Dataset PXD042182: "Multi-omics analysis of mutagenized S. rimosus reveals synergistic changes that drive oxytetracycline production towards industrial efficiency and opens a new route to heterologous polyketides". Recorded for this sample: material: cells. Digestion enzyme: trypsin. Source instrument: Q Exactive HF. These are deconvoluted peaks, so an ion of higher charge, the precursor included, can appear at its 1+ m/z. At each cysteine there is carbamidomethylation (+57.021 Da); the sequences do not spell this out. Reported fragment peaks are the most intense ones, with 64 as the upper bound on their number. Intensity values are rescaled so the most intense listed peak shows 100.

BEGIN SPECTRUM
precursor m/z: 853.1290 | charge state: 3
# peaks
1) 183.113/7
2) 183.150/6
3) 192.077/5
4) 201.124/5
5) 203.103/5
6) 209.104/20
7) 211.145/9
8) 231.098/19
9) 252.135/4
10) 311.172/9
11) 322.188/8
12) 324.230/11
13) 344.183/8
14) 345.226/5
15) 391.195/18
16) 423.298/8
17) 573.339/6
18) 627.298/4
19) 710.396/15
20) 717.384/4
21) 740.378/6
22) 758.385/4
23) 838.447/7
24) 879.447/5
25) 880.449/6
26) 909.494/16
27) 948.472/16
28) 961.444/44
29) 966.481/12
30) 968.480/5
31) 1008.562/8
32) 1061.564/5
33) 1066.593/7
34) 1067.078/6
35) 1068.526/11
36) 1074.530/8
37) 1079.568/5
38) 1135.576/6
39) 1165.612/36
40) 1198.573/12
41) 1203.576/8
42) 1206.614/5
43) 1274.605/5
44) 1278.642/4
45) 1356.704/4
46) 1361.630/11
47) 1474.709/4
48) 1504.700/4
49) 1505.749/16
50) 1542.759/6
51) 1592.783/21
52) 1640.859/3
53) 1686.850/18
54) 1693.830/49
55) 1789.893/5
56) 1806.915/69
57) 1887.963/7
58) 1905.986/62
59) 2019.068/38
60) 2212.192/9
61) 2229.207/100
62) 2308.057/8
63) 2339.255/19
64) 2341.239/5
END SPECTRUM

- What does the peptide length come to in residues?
  23 residues.

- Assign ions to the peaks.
  391.195 y3 +SER
1165.612 y10
1505.749 y13 +PQD
1592.783 y14 +S
1693.830 y15 +T
1806.915 y16 +L
1905.986 y17 +V
2019.068 y18 +L
2229.207 y20 +PL
201.124 b2 +VT
1789.893 y16-NH3
1887.963 y17-H2O
2212.192 y20-NH3
2339.255 y21-H2O
183.113 b2-H2O
311.172 b3-H2O
183.150 int(PL-CO)
211.145 int(PL)
324.230 int(PLL)
423.298 int(PLLV)

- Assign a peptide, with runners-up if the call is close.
  * VTQPLLVLTSPQDHVVRPADSER, high

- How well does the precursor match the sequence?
  Calculated m/z 853.1293 implies an error of -0.3 ppm.